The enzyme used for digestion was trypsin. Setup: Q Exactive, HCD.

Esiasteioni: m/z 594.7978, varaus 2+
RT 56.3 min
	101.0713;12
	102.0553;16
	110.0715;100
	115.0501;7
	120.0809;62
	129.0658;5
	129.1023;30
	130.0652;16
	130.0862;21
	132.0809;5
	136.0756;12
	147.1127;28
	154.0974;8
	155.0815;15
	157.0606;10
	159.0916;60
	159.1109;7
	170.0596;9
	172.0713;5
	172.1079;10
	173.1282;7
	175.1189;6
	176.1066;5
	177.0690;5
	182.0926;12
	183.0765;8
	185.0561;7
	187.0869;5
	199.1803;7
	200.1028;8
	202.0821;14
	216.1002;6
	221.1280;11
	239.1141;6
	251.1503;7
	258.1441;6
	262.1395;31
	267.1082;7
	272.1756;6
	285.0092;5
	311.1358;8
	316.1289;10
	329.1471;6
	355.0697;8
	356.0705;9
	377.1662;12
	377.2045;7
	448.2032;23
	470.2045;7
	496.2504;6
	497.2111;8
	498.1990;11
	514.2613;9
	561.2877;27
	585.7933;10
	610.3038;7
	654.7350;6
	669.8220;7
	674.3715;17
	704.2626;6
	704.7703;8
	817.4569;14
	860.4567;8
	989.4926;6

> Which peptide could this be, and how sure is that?
QAEWILADDK
Match confidence: 99%

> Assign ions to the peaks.
immonium W at 159.0916; y2 at 262.1395; y1-H2O at 129.1023; y1 at 147.1127; y5 at 561.2877; y4 at 448.2032; y1-NH3 at 130.0862; y6 at 674.3715; immonium E at 102.0553; b2-H2O at 182.0926; y3 at 377.1662; a1 at 101.0713; b4-NH3 at 498.1990; a2 at 172.1079; prec-H2O++ at 585.7933; b2 at 200.1028; b4-H2O at 497.2111; y7 at 860.4567; b2-NH3 at 183.0765; b3-H2O at 311.1358; b5-H2O at 610.3038; b3 at 329.1471; y8 at 989.4926